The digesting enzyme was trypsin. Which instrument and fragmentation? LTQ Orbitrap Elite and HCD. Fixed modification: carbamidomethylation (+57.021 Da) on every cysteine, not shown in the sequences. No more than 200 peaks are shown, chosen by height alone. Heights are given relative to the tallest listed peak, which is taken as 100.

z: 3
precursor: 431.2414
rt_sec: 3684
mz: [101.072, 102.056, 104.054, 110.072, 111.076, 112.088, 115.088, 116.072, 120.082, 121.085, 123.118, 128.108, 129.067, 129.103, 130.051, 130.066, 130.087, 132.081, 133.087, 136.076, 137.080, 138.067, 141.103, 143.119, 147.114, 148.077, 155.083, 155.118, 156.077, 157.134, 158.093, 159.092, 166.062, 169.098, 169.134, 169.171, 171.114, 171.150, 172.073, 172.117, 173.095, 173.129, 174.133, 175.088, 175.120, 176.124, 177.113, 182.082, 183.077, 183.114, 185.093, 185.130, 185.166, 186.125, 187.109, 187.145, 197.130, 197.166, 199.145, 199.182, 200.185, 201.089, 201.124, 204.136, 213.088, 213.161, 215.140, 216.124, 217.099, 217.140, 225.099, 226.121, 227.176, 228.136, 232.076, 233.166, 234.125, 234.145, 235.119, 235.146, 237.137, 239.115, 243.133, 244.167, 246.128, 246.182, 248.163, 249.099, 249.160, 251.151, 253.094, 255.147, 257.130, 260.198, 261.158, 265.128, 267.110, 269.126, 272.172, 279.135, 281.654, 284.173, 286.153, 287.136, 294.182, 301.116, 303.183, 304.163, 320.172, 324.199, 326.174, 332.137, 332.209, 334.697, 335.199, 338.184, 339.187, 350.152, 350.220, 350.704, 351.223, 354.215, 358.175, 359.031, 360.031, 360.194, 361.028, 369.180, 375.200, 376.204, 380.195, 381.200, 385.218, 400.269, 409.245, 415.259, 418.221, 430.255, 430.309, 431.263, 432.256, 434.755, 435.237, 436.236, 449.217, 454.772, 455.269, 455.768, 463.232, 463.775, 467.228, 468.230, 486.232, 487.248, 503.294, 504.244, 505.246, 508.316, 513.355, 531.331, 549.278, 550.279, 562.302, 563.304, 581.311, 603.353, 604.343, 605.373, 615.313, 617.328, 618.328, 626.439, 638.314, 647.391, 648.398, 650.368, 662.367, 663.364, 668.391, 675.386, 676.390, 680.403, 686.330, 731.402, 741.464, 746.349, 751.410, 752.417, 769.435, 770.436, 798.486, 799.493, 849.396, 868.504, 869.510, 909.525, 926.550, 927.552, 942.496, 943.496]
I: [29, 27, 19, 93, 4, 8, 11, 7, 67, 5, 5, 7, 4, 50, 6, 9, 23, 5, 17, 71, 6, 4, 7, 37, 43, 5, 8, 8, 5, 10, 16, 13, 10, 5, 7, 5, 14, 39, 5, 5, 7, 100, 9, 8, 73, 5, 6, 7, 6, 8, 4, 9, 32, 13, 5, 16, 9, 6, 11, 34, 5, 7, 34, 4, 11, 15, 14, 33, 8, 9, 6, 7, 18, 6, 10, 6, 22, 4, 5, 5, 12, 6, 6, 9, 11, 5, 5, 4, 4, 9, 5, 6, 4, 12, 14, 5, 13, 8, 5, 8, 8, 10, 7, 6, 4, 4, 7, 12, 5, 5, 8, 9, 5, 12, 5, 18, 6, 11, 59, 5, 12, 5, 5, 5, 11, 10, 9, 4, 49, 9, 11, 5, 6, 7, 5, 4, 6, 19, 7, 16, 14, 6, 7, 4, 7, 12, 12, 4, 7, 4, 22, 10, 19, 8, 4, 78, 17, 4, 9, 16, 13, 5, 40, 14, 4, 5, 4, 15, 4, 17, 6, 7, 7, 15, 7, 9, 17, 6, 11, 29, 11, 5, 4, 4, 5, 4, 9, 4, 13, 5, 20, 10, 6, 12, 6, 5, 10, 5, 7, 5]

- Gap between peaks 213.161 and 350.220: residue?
  They sit 137.059 apart, and that matches histidine (H) (residue mass 137.059).

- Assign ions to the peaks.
  175.120 y1 +R, 304.163 y2 +E, 375.200 y3 +A, 504.244 y4 +E, 617.328 y5 +L, 942.496 y8 +PDI, 213.161 b2 +IV, 350.220 b3 +H, 562.302 b5 +PD, 281.654 b5++, 675.386 b6 +I, 158.093 y1-NH3, 286.153 y2-H2O, 287.136 y2-NH3, 358.175 y3-NH3, 486.232 y4-H2O, 463.232 y8-NH3++, 332.209 b3-H2O, 185.166 a2, 647.391 a6, 326.174 int. PDI, 449.217 int. VHPD, 102.056 imm E, 110.072 imm H, 112.088 imm R-NH3, 111.076 imm H isotope, 176.124 y1 isotope, 351.223 b3 isotope, 376.204 y3 isotope, 505.246 y4 isotope, 563.304 b5 isotope, 618.328 y5 isotope, 648.398 a6 isotope, 676.390 b6 isotope, 943.496 y8 isotope

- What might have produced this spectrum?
  IVHPDILEAER (99%)

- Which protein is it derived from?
  Mitochondrial 54S ribosomal protein YmL27 (MRPL27, Q5AHY8), residues 147 to 157.

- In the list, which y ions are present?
  y1, y2, y3, y4, y5 and y8.

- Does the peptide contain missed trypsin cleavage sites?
  None present.